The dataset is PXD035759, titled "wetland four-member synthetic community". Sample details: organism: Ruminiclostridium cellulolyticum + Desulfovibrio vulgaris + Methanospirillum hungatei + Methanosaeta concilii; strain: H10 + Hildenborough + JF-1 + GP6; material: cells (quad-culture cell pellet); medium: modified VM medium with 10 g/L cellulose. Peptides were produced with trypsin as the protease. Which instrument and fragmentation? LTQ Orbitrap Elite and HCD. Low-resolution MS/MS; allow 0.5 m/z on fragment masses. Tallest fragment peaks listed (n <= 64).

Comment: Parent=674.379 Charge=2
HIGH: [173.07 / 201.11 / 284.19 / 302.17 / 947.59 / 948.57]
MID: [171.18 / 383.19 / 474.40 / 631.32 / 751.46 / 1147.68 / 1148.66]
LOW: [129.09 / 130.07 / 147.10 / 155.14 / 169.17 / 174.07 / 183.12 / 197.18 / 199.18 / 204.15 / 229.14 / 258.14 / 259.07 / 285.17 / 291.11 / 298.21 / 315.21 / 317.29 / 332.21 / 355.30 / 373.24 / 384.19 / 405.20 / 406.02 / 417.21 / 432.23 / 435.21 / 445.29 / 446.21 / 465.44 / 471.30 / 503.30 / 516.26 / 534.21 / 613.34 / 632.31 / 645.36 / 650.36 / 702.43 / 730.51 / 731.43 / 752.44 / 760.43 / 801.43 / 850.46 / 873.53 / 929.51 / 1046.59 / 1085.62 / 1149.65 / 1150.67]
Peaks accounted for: 147.10 y1 | 317.29 y3 | 432.23 y4 | 503.30 y5 | 650.36 y6 | 751.46 y7 | 850.46 y8 | 947.59 y9 | 474.40 y9++ | 1046.59 y10 | 1147.68 y11 | 201.11 b2 | 302.17 b3 | 129.09 y1-H2O | 929.51 y9-H2O | 183.12 b2-H2O | 284.19 b3-H2O | 383.19 b4-H2O | 173.07 a2 | 373.24 a4 | 752.44 y7 M+1 | 948.57 y9 M+1 | 1148.66 y11 M+1
Best candidate: TVTVPVTFADVAK (0.99)
Elemental formula: C62H102N14O19
Theoretical neutral mass: 1346.7446 Da
Cleavages seen: 10 of 12
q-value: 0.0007
Neutral mass: 1346.743 Da
Residues the ladder does not order: T1-V2, V11-A12